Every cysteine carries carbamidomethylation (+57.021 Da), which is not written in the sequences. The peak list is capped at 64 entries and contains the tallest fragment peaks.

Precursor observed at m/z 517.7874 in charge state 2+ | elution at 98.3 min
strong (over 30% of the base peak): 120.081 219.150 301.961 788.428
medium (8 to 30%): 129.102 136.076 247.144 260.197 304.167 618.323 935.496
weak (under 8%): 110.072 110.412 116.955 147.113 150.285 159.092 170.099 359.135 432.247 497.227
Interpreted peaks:
ion	m/z
immonium F	120.081
y1-H2O	129.102
y1	147.113
immonium W	159.092
a2	219.150
b2	247.144
y2	260.197
b3	304.167
WGD internal	359.135
y4	432.247
y5	618.323
y7	788.428
y8	935.496
Best hit: VFGLWGDLK
Probability correct: 0.99
Chemical formula: C51H75N11O12
Calculated mass: 1033.5597 Da
Precursor mass error: +0.6 ppm
Matched intensity: 79%
Bond coverage: 7 of 8
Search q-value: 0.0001

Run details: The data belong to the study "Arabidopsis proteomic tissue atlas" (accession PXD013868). Sample: Arabidopsis thaliana. Sample conditions: strain: Columbia-0; genotype: wild type. The proteins underwent trypsin digestion. The mass spectrometer used was Q Exactive HF, with HCD as the fragmentation method.